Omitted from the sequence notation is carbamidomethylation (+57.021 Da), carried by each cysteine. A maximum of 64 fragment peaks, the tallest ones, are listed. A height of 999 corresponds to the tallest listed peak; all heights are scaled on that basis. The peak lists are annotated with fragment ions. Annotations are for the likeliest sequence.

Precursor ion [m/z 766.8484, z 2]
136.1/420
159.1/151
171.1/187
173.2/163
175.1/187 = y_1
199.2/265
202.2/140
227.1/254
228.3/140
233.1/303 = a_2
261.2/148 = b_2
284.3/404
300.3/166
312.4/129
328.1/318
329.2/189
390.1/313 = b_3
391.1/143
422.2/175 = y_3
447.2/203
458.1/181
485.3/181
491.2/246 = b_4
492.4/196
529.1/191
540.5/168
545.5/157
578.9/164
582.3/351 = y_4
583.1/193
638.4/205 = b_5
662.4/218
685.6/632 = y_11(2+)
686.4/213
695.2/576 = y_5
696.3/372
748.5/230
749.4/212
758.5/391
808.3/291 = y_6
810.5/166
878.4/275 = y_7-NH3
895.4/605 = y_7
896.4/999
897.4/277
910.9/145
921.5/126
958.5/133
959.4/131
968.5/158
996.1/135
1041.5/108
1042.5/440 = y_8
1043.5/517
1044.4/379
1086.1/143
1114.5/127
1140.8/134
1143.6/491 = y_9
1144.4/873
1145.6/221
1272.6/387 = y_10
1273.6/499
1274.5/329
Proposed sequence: YPQ[Deamidated]TFSIICCSR
Chance of being right: 0.99
PTMs: deamidation on Q3 | Elemental formula: C66H101N17O21S2 | Bond coverage: 10 of 11 | Protein's organism: Danio rerio

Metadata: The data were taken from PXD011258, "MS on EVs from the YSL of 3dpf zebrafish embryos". The biological material was derived from Danio rerio. Recorded for this sample: material: extracellular vesicles. Digestion of the proteins employed trypsin. The fragmentation method was HCD, and the measurements were made on LTQ Orbitrap. Fragment tolerance: 0.5 m/z.